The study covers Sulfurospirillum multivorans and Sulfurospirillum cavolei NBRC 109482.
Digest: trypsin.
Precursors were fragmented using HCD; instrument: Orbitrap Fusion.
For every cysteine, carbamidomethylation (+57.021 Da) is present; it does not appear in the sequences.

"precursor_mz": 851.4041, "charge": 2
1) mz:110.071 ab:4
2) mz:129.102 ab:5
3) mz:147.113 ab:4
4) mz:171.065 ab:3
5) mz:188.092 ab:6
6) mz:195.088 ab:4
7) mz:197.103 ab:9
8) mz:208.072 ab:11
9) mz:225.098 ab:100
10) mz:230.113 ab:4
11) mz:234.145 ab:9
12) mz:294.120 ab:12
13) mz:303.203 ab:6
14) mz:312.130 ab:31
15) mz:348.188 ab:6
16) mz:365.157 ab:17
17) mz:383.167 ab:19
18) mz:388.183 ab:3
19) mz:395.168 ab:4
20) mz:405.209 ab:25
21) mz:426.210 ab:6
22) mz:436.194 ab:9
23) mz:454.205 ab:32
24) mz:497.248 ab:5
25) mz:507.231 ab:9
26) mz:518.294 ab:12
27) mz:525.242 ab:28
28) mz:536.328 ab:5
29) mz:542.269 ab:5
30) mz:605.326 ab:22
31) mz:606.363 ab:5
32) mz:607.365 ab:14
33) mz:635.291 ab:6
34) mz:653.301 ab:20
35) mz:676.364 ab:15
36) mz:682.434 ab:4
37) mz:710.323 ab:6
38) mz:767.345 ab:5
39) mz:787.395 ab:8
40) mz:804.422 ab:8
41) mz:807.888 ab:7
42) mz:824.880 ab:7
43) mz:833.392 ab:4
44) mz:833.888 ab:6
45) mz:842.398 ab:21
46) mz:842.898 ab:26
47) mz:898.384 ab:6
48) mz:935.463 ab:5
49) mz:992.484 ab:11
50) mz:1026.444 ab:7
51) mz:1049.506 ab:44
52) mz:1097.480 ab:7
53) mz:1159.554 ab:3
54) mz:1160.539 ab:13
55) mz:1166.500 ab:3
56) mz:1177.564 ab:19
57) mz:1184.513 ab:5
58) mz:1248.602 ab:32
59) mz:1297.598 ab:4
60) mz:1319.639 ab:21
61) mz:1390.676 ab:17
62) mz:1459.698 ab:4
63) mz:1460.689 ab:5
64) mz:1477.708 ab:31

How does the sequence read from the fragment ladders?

The precursor, m/z 851.4041 with charge state 2+, has neutral mass 1700.794 Da.

y series, read from the C-terminus, beginning at water plus a proton (19.018):
y1 147.113: +128.095 = K
y2 234.145: +87.032 = S
y3 348.188: +114.043 = N
y4 405.209: +57.021 = G
y5 518.294: +113.085 = L/I
y6 605.326: +87.032 = S
y7 676.364: +71.038 = A
y8 804.422: +128.058 = Q
y9 935.463: +131.041 = M
y10 992.484: +57.021 = G
y11 1049.506: +57.022 = G
y12 1177.564: +128.058 = Q
y13 1248.602: +71.038 = A
y14 1319.639: +71.037 = A
y15 1390.676: +71.037 = A
y16 1477.708: +87.032 = S
Beyond the last y ion, up to the whole peptide (MH+): 224.09 = tentatively H + S, order unknown

b ladder as read from the N-terminus, with a proton (1.007) as the base:
b2 225.098: +224.091 = tentatively H + S, order unknown
b3 312.130: +87.032 = S
b4 383.167: +71.037 = A
b5 454.205: +71.038 = A
b6 525.242: +71.037 = A
b7 653.301: +128.059 = Q
b8 710.323: +57.022 = G
b9 767.345: +57.022 = G
b10 898.384: +131.039 = M
b11 1026.444: +128.060 = Q
b12 1097.480: +71.036 = A
b13 1184.513: +87.033 = S
b14 1297.598: +113.085 = L/I

What the steps support is <gap 224.091>SAAAQGGMQASLGNSK; they leave the rest open. L stands for leucine or isoleucine, which have the same mass.

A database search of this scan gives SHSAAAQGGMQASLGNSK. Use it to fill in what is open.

SH accounts for the 224.091 gap (calc. 224.091).
The whole peptide comes to 1700.790 Da, against 1700.794 measured.

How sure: confident
Peak labels: 110.07 is imm(H), 129.10 is y1-H2O, 147.11 is y1, 197.10 is a2, 225.10 is b2, 230.11 is int SAA, 234.15 is y2, 294.12 is b3-H2O, 312.13 is b3, 348.19 is y3, 365.16 is b4-H2O, 383.17 is b4, 388.18 is y4-NH3, 405.21 is y4, 426.21 is a5, 436.19 is b5-H2O, 454.21 is b5, 497.25 is a6, 507.23 is b6-H2O, 518.29 is y5, 525.24 is b6, 605.33 is y6, 635.29 is b7-H2O, 653.30 is b7, 676.36 is y7, 710.32 is b8, 767.35 is b9, 787.40 is y8-NH3, 804.42 is y8, 807.89 is y17²⁺, 842.40 is p-H2O²⁺, 842.90 is p-NH3²⁺, 898.38 is b10, 935.46 is y9, 992.48 is y10, 1026.44 is b11, 1049.51 is y11, 1097.48 is b12, 1159.55 is y12-H2O, 1160.54 is y12-NH3, 1166.50 is b13-H2O, 1177.56 is y12, 1184.51 is b13, 1248.60 is y13, 1297.60 is b14, 1319.64 is y14, 1390.68 is y15, 1459.70 is y16-H2O, 1460.69 is y16-NH3, 1477.71 is y16